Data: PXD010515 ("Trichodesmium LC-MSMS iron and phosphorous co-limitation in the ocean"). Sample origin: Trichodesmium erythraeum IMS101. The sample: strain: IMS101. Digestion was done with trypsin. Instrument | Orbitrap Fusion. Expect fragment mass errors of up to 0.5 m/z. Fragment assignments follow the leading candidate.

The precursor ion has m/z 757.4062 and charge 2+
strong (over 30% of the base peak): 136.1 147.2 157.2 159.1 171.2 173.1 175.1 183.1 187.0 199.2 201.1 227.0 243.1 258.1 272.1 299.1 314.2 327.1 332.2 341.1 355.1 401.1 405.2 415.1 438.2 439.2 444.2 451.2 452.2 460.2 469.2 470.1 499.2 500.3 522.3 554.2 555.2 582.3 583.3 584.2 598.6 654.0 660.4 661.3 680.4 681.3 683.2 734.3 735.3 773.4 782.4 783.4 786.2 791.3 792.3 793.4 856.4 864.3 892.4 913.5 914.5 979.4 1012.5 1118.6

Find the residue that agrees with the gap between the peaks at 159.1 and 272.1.
The spacing comes out at 113.0. That corresponds to leucine or isoleucine (L/I), residue mass 113.1.

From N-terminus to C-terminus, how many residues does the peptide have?
It contains 15 residues.

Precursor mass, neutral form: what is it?
Mass (neutral) 1512.798 Da, computed as (m/z − 1.00728) × 2.

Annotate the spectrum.
y1 = 147.2, y4 = 332.2, y5 = 469.2, y6 = 582.3, y7 = 681.3, y8 = 782.4, y9 = 913.5, y10 = 1012.5, b2 = 159.1, b3 = 272.1, b4 = 401.1, y3-18 = 243.1, y5-18 = 451.2, b6-18 = 583.3, b6-18 M+1 = 584.2

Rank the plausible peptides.
SALETVMTVLHAGGK
Confidence in the match: 99%

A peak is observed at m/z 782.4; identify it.
What appears at m/z 782.4 is y8, namely the last 8 residues (TVLHAGGK), charge 1+.

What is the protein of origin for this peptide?
DNA topoisomerase (ATP-hydrolyzing) (Tery_3961, Q10XN8), residues 89 to 103.

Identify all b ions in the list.
b2, b3 and b4.